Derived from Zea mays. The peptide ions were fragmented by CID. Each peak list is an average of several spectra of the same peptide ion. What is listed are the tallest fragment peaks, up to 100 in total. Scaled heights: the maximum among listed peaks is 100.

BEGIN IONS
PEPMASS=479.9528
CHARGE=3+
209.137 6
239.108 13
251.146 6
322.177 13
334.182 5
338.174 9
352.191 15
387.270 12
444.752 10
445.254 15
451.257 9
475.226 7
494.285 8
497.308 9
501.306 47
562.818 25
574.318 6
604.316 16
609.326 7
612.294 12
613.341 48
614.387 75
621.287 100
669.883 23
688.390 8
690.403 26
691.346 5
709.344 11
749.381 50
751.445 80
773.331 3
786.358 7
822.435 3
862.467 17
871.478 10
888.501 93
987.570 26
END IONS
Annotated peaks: 387.270 is y3, 501.306 is y4, 614.387 is y5, 751.445 is y6, 888.501 is y7, 444.752 is y7²⁺, 987.570 is y8, 494.285 is y8²⁺, 562.818 is y9²⁺, 613.341 is y10²⁺, 669.883 is y11²⁺, 451.257 is b4, 871.478 is y7-NH3, 574.318 is b10-NH3²⁺, 239.108 is TH internal, 251.146 is HL internal, 334.182 is LTH-H2O internal, 338.174 is THV internal, 352.191 is LTH internal, 475.226 is THVH internal
Best hit: VLTHVHHLNLVR [99%]
Mods: none; Monoisotopic mass: 1436.8365 Da; Intensity explained: 63%